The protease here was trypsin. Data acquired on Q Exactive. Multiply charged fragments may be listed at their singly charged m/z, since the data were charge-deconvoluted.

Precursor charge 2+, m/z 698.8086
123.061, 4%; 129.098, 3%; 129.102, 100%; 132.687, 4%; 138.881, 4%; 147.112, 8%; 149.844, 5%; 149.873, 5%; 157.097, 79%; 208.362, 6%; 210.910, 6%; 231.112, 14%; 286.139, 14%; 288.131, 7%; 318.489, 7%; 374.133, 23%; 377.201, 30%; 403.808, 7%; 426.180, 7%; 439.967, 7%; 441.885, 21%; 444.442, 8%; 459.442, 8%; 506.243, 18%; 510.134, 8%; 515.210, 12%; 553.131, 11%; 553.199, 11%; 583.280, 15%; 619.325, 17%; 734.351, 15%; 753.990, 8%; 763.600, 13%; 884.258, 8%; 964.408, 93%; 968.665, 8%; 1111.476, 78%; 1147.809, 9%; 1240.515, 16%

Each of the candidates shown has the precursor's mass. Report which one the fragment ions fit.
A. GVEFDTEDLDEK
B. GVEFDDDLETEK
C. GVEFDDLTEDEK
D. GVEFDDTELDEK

B, peptide GVEFDDDLETEK.

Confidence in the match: 0.99
Fragment assignments: 147.112 = y1, 377.201 = y3, 506.243 = y4, 619.325 = y5, 734.351 = y6, 964.408 = y8, 1111.476 = y9, 1240.515 = y10, 157.097 = b2, 286.139 = b3, 129.102 = a2